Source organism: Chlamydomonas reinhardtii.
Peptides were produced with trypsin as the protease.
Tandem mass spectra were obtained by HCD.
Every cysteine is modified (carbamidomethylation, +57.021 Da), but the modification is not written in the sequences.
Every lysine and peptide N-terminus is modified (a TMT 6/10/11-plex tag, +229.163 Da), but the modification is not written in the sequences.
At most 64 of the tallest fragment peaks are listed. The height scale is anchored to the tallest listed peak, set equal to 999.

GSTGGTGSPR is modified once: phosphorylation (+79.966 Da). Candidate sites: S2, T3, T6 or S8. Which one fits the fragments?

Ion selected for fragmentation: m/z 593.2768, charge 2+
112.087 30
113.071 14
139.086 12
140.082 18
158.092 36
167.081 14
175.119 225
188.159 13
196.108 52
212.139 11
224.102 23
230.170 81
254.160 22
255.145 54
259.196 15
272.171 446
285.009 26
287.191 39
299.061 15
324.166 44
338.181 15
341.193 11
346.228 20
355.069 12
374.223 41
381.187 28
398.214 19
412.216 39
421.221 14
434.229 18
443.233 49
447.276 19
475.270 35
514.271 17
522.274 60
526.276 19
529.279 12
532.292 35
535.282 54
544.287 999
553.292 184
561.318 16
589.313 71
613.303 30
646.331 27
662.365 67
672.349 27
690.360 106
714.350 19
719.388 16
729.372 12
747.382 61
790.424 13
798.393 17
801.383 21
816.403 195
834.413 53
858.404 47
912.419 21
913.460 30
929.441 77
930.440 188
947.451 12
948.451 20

Judged by b6 at 690.360 and b7 at 747.382, the fit is to S8 and not to T6. Checked against b5 at 589.313, b6 at 690.360 and b7 at 747.382: S8 fits, no fit for T3. S8, not S2, is consistent with b5 at 589.313, b6 at 690.360 and b7 at 747.382. site: S8 | peptide: GSTGGTGS(+79.97)PR.

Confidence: 99%
Labelled peaks:
* 175.119 = y1
* 272.171 = y2
* 287.191 = b1
* 374.223 = b2
* 475.270 = b3
* 532.292 = b4
* 589.313 = b5
* 690.360 = b6
* 747.382 = b7
* 158.092 = y1-17
* 254.160 = y2-18
* 255.145 = y2-17
* 341.193 = y3-98
* 398.214 = y4-98
* 613.303 = y7-98
* 714.350 = y8-98
* 801.383 = y9-98
* 672.349 = b6-18
* 729.372 = b7-18
* 816.403 = b8-98
* 913.460 = b9-98
* 259.196 = a1
* 346.228 = a2
* 447.276 = a3
* 561.318 = a5
* 662.365 = a6
* 719.388 = a7
* 544.287 = p-98^2
* 112.087 = immonium R-17
* 230.170 = intact tag